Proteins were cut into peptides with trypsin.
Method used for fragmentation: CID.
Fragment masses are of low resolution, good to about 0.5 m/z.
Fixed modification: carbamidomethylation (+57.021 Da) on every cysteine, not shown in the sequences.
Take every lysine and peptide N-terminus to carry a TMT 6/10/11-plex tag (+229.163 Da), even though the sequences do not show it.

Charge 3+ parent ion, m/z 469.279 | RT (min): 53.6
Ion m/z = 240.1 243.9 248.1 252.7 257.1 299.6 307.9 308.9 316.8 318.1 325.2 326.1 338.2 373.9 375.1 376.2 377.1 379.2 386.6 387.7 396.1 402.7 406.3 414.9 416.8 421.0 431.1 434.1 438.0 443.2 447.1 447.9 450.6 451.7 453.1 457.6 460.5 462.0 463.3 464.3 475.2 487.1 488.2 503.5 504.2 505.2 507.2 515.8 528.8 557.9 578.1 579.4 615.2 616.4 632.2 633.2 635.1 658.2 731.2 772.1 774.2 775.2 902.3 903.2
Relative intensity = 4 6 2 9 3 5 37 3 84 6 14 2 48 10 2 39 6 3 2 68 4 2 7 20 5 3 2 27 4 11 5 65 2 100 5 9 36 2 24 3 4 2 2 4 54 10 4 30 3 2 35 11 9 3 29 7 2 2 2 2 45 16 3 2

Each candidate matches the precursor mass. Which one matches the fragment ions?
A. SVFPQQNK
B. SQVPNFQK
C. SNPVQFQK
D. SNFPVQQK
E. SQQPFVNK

D

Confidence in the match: confident, 99%
Annotation: 376.2: y1 | 504.2: y2 | 252.7: y2(2+) | 632.2: y3 | 316.8: y3(2+) | 414.9: y5(2+) | 488.2: y6(2+) | 431.1: b2 | 578.1: b3 | 338.2: b4(2+) | 774.2: b5 | 387.7: b5(2+) | 902.3: b6 | 451.7: b6(2+) | 515.8: b7(2+) | 615.2: y3-17 | 658.2: b4-17 | 463.3: precursor-18(3+) | 377.1: y1 iso1 | 505.2: y2 iso1 | 633.2: y3 iso1 | 775.2: b5 iso1 | 903.2: b6 iso1